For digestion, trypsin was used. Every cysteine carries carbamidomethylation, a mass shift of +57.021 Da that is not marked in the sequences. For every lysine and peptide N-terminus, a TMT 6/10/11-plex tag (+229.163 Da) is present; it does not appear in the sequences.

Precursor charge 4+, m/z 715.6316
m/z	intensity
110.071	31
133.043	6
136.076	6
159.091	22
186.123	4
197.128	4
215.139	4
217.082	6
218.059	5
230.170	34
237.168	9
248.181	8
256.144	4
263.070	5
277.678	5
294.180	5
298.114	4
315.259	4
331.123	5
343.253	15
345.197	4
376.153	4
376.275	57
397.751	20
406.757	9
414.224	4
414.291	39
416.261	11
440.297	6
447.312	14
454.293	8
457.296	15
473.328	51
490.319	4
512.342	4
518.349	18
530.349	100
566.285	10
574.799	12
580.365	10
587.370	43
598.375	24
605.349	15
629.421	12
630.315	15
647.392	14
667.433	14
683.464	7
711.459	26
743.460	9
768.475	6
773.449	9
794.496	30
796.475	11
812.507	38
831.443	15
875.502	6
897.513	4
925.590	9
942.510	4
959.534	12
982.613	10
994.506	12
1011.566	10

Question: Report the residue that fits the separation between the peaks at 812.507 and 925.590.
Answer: The gap equals 113.083 and corresponds to leucine or isoleucine (L/I), which has a residue mass of 113.084.

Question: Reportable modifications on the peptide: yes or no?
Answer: None.

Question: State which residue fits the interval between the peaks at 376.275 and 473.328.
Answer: The gap is 97.053, which matches proline (P), residue mass 97.053.

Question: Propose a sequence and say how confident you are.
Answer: LAPSLTLGCGSWGGNSISENVGPK 99%

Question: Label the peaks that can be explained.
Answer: y(1) +K at 376.275, y(2) +P at 473.328, y(2)++ at 237.168, y(3) +G at 530.349, y(4) +V at 629.421, y(5) +N at 743.460, y(7) +SE at 959.534, b(1) +L at 343.253, b(2) +A at 414.291, b(4) +PS at 598.375, b(5) +L at 711.459, b(6) +T at 812.507, b(7) +L at 925.590, b(8) +G at 982.613, y(3)-H2O at 512.342, y(7)-NH3 at 942.510, b(4)-H2O at 580.365, b(6)-H2O at 794.496, a(1) at 315.259, a(5) at 683.464, int(LT-H2O) at 197.128, int(LT) at 215.139, int(SE) at 217.082, int(GC) at 218.059, int(SEN) at 331.123, immonium C(cam) at 133.043, immonium W at 159.091, intact tag at 230.170
Further peaks fit a co-eluting peptide: NLPIETNIM[Oxidation]DLEAAK, charge 3, m/z 716.06; its peaks: y(2) at 447.312, b(2) at 457.296, y(3) at 518.349, y(4) at 647.392, b(4) at 667.433, b(5) at 796.475, y(6) at 875.502, b(7) at 1011.566